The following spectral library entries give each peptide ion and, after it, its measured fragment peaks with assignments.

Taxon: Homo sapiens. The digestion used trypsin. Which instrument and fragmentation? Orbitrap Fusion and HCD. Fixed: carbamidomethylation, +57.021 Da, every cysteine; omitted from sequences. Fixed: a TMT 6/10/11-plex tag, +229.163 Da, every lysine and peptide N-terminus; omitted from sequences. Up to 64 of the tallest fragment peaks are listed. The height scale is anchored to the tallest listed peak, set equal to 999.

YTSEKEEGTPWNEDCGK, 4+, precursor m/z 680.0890
125.071 <133>
133.043 <146> [imm(C(cam))]
133.061 <98>
136.075 <182> [imm(Y)]
159.091 <149> [imm(W)]
175.118 <95>
216.098 <73> [internal NE-CO]
226.082 <76> [internal NE-H2O]
226.270 <123>
230.170 <750> [cleaved tag]
244.092 <100> [internal NE]
248.180 <186>
256.144 <223> [internal PW-CO]
284.139 <221> [internal PW]
297.167 <83> [y3(2+)]
356.167 <107>
376.275 <404> [y1]
393.235 <109> [b1]
398.180 <127> [internal PWN]
433.296 <999> [y2]
494.278 <54> [b2]
512.278 <67>
534.309 <202> [b5(2+)]
546.380 <53>
584.833 <63>
587.315 <69>
593.327 <580> [y3]
598.831 <320> [b6(2+)]
649.357 <113>
659.465 <67>
663.352 <317> [b7(2+)]
673.370 <61> [internal KEEG]
690.339 <72> [y4-H2O]
691.352 <68>
691.863 <496> [b8(2+)]
706.375 <79>
708.354 <397> [y4]
711.350 <72>
719.385 <91>
720.377 <406>
727.894 <79>
728.389 <766>
733.381 <442> [b9-H2O(2+)]
741.889 <66>
742.387 <720> [b9(2+)]
759.377 <81>
760.382 <95>
771.431 <62>
794.404 <63>
819.384 <105> [y5-H2O]
837.397 <187> [y5]
869.950 <129>
876.441 <56>
883.952 <61> [b11(2+)]
884.473 <65>
923.439 <54>
934.419 <56> [y6-NH3]
941.994 <76>
951.433 <142> [y6]
1063.535 <55>
1201.723 <73>
1202.732 <73>
1298.645 <55>
1326.648 <57>
Match confidence: confident

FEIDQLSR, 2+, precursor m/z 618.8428
120.081 <139> [imm(F)]
136.076 <107>
158.092 <246> [y1-NH3]
159.094 <58> [y1-NH3 13C]
163.749 <47>
170.474 <48>
173.150 <60>
175.119 <569> [y1]
175.156 <53>
188.160 <87>
197.128 <49>
226.260 <394>
226.290 <109>
230.169 <999> [cleaved tag]
244.093 <98> [internal DQ]
245.125 <207> [y2-NH3]
248.182 <58>
262.154 <61> [y2]
349.244 <170> [a1]
357.178 <88> [internal IDQ]
376.276 <312>
377.238 <170> [b1]
478.287 <111> [a2]
485.281 <131> [y4-H2O]
486.275 <59>
503.293 <871> [y4]
505.317 <65>
506.279 <479> [b2]
588.329 <51>
609.835 <64> [prec-H2O(2+)]
636.391 <59>
731.403 <214> [y6]
734.391 <924> [b4]
745.410 <69>
751.418 <164>
834.459 <136> [a5]
860.447 <155> [y7]
862.447 <549> [b5]
915.886 <53>
931.510 <49>
975.542 <67> [b6]
1007.509 <161>
1061.541 <89>
1062.539 <148>
1065.533 <56>
1078.556 <180>
1079.553 <700>
Match confidence: confident

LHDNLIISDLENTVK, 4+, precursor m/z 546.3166
120.081 <104>
136.076 <180>
173.129 <58>
175.119 <208>
183.149 <111>
215.139 <68>
226.259 <150>
226.289 <65>
230.169 <218> [cleaved tag]
243.135 <96>
244.093 <69>
262.641 <94>
295.160 <153>
298.174 <106> [b3(2+)]
314.674 <123>
327.161 <117>
355.194 <603> [b4(2+)]
361.143 <96>
375.273 <54>
376.275 <631> [y1]
377.228 <158>
389.228 <65>
397.739 <250>
401.176 <76>
411.736 <505> [b5(2+)]
418.200 <141>
447.314 <58>
454.284 <65>
454.778 <61>
468.279 <120> [b6(2+)]
475.344 <247> [y2]
489.361 <76>
524.272 <209>
531.288 <233>
538.792 <60>
561.327 <55>
574.332 <52>
576.391 <75> [y3]
588.324 <70>
589.318 <216>
602.393 <56>
611.314 <73>
625.322 <116>
625.850 <83> [b9(2+)]
628.337 <999>
631.860 <305>
646.424 <53>
653.314 <874>
672.423 <57> [y4-H2O]
673.409 <52> [y4-NH3]
681.390 <60> [a4]
690.433 <54> [y4]
702.404 <116>
709.383 <118> [b4]
738.403 <53> [b11-NH3(2+)]
739.372 <99>
757.383 <256>
766.397 <428>
815.488 <67>
822.460 <173> [b5]
870.464 <192>
879.481 <119>
935.556 <95> [b6]
944.528 <70>
Match confidence: confident

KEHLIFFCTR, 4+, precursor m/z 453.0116
120.080 <446> [imm(F)]
133.043 <63> [imm(C(cam))]
136.075 <59>
158.091 <51> [y1-NH3]
165.102 <22>
175.118 <190> [y1]
199.180 <25>
221.103 <87>
226.282 <54>
230.170 <331> [cleaved tag]
248.180 <57>
259.139 <30> [y2-NH3]
260.127 <29>
267.147 <45> [internal FF-CO]
275.849 <87>
276.166 <29> [y2]
285.181 <51> [b3(3+)]
294.218 <22> [b1(2+)]
295.142 <27> [internal FF]
343.253 <47>
344.741 <121>
358.237 <37>
358.738 <403> [b2(2+)]
370.714 <35>
376.275 <258>
395.718 <36>
402.265 <22>
405.273 <35>
412.767 <26>
413.270 <457>
419.171 <51> [y3-NH3]
426.766 <88>
427.267 <999> [b3(2+)]
433.301 <24>
436.196 <123> [y3]
447.313 <23>
463.253 <29>
469.811 <209>
473.324 <31>
483.314 <24>
483.809 <310> [b4(2+)]
487.304 <69>
489.804 <97>
490.315 <118>
505.317 <156>
526.353 <21>
540.351 <42> [b5(2+)]
577.320 <23>
583.263 <182> [y4]
602.372 <62>
603.402 <68>
603.862 <38>
618.402 <42>
621.331 <53>
645.407 <28>
668.409 <25>
683.438 <32>
716.470 <34> [b2]
730.330 <297> [y5]
747.452 <30>
748.447 <50>
750.455 <46>
843.417 <66> [y6]
925.490 <26>
Match confidence: confident